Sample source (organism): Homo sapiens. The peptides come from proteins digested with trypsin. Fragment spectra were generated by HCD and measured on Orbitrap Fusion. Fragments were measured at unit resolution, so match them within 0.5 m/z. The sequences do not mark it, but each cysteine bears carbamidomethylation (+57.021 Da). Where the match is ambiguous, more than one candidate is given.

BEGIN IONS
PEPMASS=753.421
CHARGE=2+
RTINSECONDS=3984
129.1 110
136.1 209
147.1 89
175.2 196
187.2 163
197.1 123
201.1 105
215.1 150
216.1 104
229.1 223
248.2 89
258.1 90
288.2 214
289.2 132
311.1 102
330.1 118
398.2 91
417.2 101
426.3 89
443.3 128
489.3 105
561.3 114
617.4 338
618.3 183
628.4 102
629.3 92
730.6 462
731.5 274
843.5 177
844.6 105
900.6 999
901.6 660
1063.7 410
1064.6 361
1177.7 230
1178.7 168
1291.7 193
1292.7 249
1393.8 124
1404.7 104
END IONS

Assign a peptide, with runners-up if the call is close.
ITNNYGLLSLEIR (99%)

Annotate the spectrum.
175.2 (y1), 288.2 (y2), 417.2 (y3), 617.4 (y5), 730.6 (y6), 843.5 (y7), 900.6 (y8), 1063.7 (y9), 1177.7 (y10), 1291.7 (y11), 215.1 (b2), 443.3 (b4), 197.1 (b2-H2O), 311.1 (b3-H2O), 426.3 (b4-NH3), 187.2 (a2), 136.1 (imm Y), 618.3 (y5 13C), 731.5 (y6 13C), 844.6 (y7 13C), 901.6 (y8 13C), 1178.7 (y10 13C)

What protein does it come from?
Myomesin-3 (MYOM3, Q5VTT5), residues 206 to 218.

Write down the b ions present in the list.
b2 and b4.

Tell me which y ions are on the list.
y1, y2, y3, y5, y6, y7, y8, y9, y10 and y11.